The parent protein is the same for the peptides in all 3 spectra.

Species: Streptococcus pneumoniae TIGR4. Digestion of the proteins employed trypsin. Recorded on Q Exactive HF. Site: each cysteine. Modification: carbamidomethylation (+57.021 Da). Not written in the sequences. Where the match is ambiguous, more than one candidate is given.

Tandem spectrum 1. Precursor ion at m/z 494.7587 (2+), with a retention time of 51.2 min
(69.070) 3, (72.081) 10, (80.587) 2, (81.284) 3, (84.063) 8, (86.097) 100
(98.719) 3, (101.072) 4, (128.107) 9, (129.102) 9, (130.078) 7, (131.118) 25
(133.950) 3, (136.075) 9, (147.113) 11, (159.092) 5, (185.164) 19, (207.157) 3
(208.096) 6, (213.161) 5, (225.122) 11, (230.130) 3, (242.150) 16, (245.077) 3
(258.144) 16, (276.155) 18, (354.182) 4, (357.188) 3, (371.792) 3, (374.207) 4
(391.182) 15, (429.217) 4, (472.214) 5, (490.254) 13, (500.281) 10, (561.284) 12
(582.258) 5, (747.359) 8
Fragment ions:
y1+ +K: 147.113
y2+ +E: 276.155
y3+ +D: 391.182
y4+ +V: 490.254
y5+ +A: 561.284
y6+ +W: 747.359
b2+ +IQ: 242.150
y1-H2O+: 129.102
y2-H2O+: 258.144
y7-H2O++: 429.217
b2-NH3+: 225.122
int. DE: 245.077
imm V: 72.081
imm L/I: 86.097
imm Q: 101.072
imm W: 159.092
Putative peptide: IQWAVDEK 0.99

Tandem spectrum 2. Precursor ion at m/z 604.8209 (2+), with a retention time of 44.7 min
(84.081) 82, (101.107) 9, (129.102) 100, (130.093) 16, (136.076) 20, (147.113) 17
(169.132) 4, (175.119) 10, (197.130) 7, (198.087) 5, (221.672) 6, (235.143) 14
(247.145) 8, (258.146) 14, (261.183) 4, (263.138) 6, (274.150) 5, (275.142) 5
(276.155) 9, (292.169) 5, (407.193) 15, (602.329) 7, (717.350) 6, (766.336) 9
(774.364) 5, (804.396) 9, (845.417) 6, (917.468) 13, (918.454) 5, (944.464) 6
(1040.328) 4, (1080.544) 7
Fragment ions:
y1+ +K: 147.113
y2+ +E: 276.155
y3+ +M: 407.193
y6+ +NPV: 717.350
y7+ +S: 804.396
y8+ +L: 917.468
y9+ +Y: 1080.544
b2+ +KY: 292.169
y1-H2O+: 129.102
y2-H2O+: 258.146
b2-H2O+: 274.150
b2-NH3+: 275.142
a1+: 101.107
imm K-NH3: 84.081
imm Y: 136.076
Putative peptide: KYLSNPVMEK 0.99

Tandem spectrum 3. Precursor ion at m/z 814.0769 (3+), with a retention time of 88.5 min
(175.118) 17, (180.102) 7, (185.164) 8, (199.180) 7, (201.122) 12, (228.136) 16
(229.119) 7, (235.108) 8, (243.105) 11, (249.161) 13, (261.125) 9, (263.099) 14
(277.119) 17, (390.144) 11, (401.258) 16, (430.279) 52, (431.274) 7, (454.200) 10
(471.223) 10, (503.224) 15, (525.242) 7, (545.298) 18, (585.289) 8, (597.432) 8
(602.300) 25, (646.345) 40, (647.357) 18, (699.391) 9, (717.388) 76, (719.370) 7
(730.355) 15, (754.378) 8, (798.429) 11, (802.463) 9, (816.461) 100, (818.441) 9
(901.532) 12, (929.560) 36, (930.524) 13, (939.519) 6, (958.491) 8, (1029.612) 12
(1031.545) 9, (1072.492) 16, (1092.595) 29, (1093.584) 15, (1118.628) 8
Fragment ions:
y1+ +R: 175.118
y4+ +LAA: 430.279
y5+ +D: 545.298
y6+ +T: 646.345
y7+ +A: 717.388
y8+ +V: 816.461
y10+ +YI: 1092.595
b2+ +IM[Oxidation]: 261.125
b4+ +NQ: 503.224
b5+ +V: 602.300
b6+ +Q: 730.355
b9+ +NLD: 1072.492
y7-H2O+: 699.391
y8-H2O+: 798.429
int. LD-CO: 201.122
int. LD: 229.119
int. DF-CO: 235.108
int. NQ: 243.105
int. DF: 263.099
int. M[Oxidation]NQ: 390.144
Putative peptide: IM[Oxidation]NQVQNLDFEYIVATDLAAR 0.99

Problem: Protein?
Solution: DEAD-box ATP-dependent RNA helicase CshB (cshB, A0A0H2UPE7).

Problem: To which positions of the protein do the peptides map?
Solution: KYLSNPVMEK (197-206), IMNQVQNLDFEYIVATDLAAR (284-304), IQWAVDEK (416-423).

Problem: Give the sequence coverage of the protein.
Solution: 39 of 447 residues (9%).